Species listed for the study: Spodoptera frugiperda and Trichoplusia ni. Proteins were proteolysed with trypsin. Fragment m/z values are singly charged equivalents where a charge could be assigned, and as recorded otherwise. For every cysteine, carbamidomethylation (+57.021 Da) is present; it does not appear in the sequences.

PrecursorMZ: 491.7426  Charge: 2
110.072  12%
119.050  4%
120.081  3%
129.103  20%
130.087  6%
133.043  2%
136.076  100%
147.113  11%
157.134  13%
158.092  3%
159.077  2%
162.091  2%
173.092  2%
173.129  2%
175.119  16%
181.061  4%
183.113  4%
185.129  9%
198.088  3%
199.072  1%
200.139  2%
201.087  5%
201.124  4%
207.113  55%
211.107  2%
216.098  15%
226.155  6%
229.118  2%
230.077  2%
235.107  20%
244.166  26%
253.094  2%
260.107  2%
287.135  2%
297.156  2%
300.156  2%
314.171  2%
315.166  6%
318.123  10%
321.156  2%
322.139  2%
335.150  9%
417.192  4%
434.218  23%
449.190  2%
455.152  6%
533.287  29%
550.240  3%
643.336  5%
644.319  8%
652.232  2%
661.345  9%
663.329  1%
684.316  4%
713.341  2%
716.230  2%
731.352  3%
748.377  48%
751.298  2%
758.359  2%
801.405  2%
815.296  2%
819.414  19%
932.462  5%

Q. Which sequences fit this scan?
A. YASQVVCR (very high)

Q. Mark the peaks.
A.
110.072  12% unknown
119.050  4% unknown
120.081  3% unknown
129.103  20% unknown
130.087  6% unknown
133.043  2% immonium C(cam)
136.076  100% immonium Y
147.113  11% unknown
157.134  13% unknown
158.092  3% y1-17
159.077  2% int. AS
162.091  2% unknown
173.092  2% unknown
173.129  2% unknown
175.119  16% y1
181.061  4% unknown
183.113  4% unknown
185.129  9% unknown
198.088  3% int. SQ-18
199.072  1% unknown
200.139  2% unknown
201.087  5% unknown
201.124  4% unknown
207.113  55% a2
211.107  2% unknown
216.098  15% int. SQ
226.155  6% unknown
229.118  2% unknown
230.077  2% unknown
235.107  20% b2
244.166  26% unknown
253.094  2% unknown
260.107  2% int. VC
287.135  2% int. ASQ
297.156  2% int. SQV-18
300.156  2% unknown
314.171  2% unknown
315.166  6% int. SQV
318.123  10% y2-17
321.156  2% unknown
322.139  2% b3
335.150  9% y2
417.192  4% y3-17
434.218  23% y3
449.190  2% unknown
455.152  6% unknown
533.287  29% y4
550.240  3% unknown
643.336  5% unknown
644.319  8% y5-17
652.232  2% unknown
661.345  9% y5
663.329  1% unknown
684.316  4% unknown
713.341  2% unknown
716.230  2% unknown
731.352  3% y6-17
748.377  48% y6
751.298  2% unknown
758.359  2% unknown
801.405  2% y7-18
815.296  2% unknown
819.414  19% y7
932.462  5% unknown